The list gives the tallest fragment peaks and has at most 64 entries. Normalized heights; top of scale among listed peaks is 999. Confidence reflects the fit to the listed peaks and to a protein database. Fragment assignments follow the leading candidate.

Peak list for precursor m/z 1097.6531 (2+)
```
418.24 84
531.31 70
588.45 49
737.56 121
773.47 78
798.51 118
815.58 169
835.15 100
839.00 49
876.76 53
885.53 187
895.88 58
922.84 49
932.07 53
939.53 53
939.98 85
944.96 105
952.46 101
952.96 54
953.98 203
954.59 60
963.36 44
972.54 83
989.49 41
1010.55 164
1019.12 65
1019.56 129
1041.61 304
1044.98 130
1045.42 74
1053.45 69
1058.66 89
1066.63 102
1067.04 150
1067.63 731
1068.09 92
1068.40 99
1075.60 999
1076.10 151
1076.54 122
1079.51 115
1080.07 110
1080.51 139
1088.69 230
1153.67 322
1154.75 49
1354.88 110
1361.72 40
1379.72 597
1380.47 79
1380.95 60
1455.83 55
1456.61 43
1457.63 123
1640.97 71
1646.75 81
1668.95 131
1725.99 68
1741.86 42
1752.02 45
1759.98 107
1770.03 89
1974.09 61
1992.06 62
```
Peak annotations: 939.53: y9 | 1153.67: y11 | 1379.72: y13 | 418.24: b1 | 531.31: b2 | 588.45: b3 | 815.58: b5 | 1041.61: b7 | 1354.88: b10 | 1455.83: b11 | 1668.95: b14 | 835.15: b14^2 | 1770.03: b15 | 885.53: b15^2 | 953.98: b16^2 | 1010.55: b17^2 | 1361.72: y13-H2O | 1759.98: y17-NH3 | 798.51: b5-NH3 | 1752.02: b15-H2O | 1640.97: a14 | 1088.69: parent-H2O^2 | 1154.75: y11 isotope
Assignment: (+304.21)-LLGARPETIVTGGVTHLR (prob. 99%)
Mods: a TMTpro tag on the N-terminus
Formula: C91[13C]7H169N27[15N]2O27
Mass error: -0.1 ppm
Matched intensity: 40%
Bond coverage: 12 of 17
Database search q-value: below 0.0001
Source protein: Putative peptidase (KY5_7738, A0A291QML6)
Position in protein: 51-68
Protein's organism: Streptomyces formicae
Precursor neutral mass: 2193.292 Da

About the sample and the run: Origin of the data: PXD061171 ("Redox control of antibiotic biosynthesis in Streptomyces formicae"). Species of origin: Streptomyces formicae. Recorded for this sample: material: whole-cell biomass; medium: SFM agar; time: 5 days growth. The proteins underwent trypsin digestion. For these measurements the instrument was Orbitrap Eclipse and fragmentation was done by CID. Low-resolution MS/MS; allow 0.5 m/z on fragment masses.